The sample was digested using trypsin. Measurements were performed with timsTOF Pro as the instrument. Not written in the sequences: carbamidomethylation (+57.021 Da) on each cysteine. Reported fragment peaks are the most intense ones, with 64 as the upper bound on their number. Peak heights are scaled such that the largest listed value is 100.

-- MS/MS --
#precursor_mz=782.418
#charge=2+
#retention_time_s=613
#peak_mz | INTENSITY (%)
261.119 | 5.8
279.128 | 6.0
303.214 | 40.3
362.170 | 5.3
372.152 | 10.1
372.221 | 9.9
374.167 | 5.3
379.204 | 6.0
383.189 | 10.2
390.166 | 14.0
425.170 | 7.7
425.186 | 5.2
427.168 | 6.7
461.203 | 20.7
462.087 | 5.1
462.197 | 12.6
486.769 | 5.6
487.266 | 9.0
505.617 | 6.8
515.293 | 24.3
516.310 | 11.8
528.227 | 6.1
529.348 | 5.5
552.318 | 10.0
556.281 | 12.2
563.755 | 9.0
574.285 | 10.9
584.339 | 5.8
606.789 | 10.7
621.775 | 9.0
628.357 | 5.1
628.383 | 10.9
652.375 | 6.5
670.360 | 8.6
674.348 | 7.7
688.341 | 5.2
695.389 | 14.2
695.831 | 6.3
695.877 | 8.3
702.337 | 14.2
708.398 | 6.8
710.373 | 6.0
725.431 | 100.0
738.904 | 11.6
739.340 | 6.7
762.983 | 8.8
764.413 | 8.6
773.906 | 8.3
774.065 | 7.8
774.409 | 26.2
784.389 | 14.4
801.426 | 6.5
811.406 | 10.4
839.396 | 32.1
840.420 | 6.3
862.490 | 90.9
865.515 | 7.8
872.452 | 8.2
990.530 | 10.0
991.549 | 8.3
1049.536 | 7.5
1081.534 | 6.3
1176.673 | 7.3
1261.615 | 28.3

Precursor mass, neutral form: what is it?
1562.821 Da = 2 × (m/z − 1.00728).

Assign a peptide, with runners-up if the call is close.
SSSQAIQHPLPDKR - very high

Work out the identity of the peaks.
y2	303.214
a4	362.170
b4-H2O	372.152
internal SSQA	374.167
b4	390.166
b5	461.203
y8-H2O^2+	486.769
y8-NH3^2+	487.266
y4	515.293
y9^2+	552.318
b6-H2O	556.281
b6	574.285
y5	628.383
a7	674.348
y12^2+	695.389
b7	702.337
y6-NH3	708.398
y6	725.431
y13^2+	738.904
p-NH3^2+	773.906
a8	811.406
b8	839.396
y7	862.490
y8	990.530
b10	1049.536
b12	1261.615

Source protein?
DUF3504 domain-containing protein (EDS130_LOCUS21337, A0A814R0Y8, Adineta ricciae), residues 32 to 45 (shared; other genes: 3).

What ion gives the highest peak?
That peak, m/z 725.431, is y6: the last 6 residues (PLPDKR), charge 1+.

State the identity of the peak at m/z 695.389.
The ion observed at m/z 695.389 is y12^2+. It represents the last 12 residues (SQAIQHPLPDKR), charge 2+.